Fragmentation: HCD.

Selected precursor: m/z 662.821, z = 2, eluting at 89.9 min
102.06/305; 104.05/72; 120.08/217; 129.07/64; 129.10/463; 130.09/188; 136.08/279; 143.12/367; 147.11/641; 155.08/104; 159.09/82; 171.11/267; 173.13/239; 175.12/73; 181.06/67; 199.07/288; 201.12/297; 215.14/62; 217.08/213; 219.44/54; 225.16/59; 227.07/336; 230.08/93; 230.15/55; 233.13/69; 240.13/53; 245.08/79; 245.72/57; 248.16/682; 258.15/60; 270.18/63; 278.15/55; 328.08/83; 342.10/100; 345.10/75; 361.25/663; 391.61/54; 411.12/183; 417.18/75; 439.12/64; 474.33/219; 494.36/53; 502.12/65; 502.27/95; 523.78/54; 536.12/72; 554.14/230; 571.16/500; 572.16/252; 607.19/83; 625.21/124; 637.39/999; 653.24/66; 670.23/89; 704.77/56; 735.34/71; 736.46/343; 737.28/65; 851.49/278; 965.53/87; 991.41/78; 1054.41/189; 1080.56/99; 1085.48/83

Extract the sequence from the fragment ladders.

Given a precursor m/z of 662.821 and a charge of 2+, the neutral mass equals 1323.627 Da.

Reading from the C-terminal end, the y series starts at water plus a proton (19.018):
y1 147.11: +128.09 = K
y2 248.16: +101.05 = T
y3 361.25: +113.09 = L/I
y4 474.33: +113.08 = L/I
y5 637.39: +163.06 = Y
y6 736.46: +99.07 = V
y7 851.49: +115.03 = D
y8 965.53: +114.04 = N
y9 1080.56: +115.03 = D
Intact peptide (MH+) less the final y ion: 244.07 = a gap consistent with D + E, or M(+15.99) + P

Combined: [gap 244.07]DNDVYLLTK. These steps give only the mass of each gap. Read L as L or I.

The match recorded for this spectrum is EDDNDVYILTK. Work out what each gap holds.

- ED: calculated 244.070, observed 244.07
The peptide's calculated mass is 1323.619 Da.

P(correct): 0.99
Fragment ions: 147.11 y1; 248.16 y2; 361.25 y3; 474.33 y4; 637.39 y5; 736.46 y6; 851.49 y7; 965.53 y8; 1080.56 y9; 245.08 b2; 129.10 y1-H2O; 130.09 y1-NH3; 230.15 y2-H2O; 227.07 b2-H2O; 342.10 b3-H2O; 571.16 b5-H2O; 670.23 b6-H2O; 102.06 a1; 217.08 a2; 215.14 internal LT; 230.08 internal DN; 345.10 internal DDN; 136.08 Imm-Y